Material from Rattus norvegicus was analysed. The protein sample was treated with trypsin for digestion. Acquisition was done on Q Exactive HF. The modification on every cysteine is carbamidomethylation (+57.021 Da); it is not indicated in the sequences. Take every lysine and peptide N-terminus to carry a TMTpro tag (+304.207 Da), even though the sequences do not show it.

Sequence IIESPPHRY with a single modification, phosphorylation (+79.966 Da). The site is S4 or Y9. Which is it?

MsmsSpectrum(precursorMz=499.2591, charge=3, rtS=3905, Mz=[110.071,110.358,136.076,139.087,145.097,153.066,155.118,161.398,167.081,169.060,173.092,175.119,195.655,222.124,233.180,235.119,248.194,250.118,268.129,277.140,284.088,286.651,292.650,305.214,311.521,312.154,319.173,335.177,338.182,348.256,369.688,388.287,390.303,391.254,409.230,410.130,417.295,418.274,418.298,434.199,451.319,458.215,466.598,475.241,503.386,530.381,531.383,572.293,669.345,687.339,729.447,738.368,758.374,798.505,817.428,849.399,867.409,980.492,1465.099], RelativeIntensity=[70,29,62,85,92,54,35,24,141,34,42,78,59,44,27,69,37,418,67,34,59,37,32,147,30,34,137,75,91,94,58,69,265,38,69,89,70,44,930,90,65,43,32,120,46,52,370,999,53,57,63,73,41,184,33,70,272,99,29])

The modification lies on S4, hence IIES[Phospho]PPHRY. The modification must be on S4, not on Y9, to fit y2 at 338.182, y3 at 475.241 and y4 at 572.293.

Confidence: 99%
Annotated peaks:
* 110.071 = Imm-H
* 136.076 = Imm-Y
* 235.119 = internal-PH
* 286.651 = y4^2
* 305.214 = intact tag
* 335.177 = y5^2
* 338.182 = y2
* 369.688 = y6-H3PO4^2
* 390.303 = a1
* 410.130 = internal-IES[Phospho]
* 418.298 = b1
* 458.215 = y3-NH3
* 466.598 = precursor-H3PO4^3
* 475.241 = y3
* 503.386 = a2
* 531.383 = b2
* 572.293 = y4
* 669.345 = y5
* 729.447 = b4-H3PO4
* 738.368 = y6-H3PO4
* 867.409 = y7-H3PO4
* 980.492 = y8-H3PO4